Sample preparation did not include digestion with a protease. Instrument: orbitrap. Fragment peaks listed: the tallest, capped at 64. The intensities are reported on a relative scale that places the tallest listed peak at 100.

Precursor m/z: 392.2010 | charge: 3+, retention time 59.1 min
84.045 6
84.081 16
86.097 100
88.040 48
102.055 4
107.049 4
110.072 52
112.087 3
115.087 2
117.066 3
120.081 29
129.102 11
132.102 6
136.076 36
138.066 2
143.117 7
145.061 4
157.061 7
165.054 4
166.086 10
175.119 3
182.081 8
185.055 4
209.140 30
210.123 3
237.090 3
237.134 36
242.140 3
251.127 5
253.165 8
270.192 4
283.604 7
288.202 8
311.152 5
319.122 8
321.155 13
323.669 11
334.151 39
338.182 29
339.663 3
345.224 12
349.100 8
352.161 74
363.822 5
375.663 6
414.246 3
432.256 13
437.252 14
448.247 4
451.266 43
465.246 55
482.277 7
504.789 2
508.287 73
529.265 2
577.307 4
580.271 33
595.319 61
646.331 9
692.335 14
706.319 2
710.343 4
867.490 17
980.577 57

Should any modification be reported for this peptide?
No modifications to list.

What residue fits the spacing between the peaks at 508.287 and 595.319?
The gap is 87.032, which matches serine (S), residue mass 87.032.

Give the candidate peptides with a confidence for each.
HVDLDSGLRY - high, 99%

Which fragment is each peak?
86.097 = L/I immonium, 88.040 = D immonium, 110.072 = H immonium, 112.087 = R-NH3 immonium, 117.066 = internal SG-CO, 136.076 = Y immonium, 145.061 = internal SG, 182.081 = y1, 209.140 = a2, 237.134 = b2, 270.192 = internal LR, 321.155 = y2-NH3, 338.182 = y2, 352.161 = b3, 414.246 = internal SGLR, 437.252 = a4, 451.266 = y3, 465.246 = b4, 508.287 = y4, 577.307 = y5-H2O, 580.271 = b5, 595.319 = y5, 692.335 = y6-H2O, 706.319 = b7-H2O, 710.343 = y6

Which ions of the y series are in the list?
y1, y2, y3, y4, y5 and y6.

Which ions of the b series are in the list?
b2, b3, b4 and b5.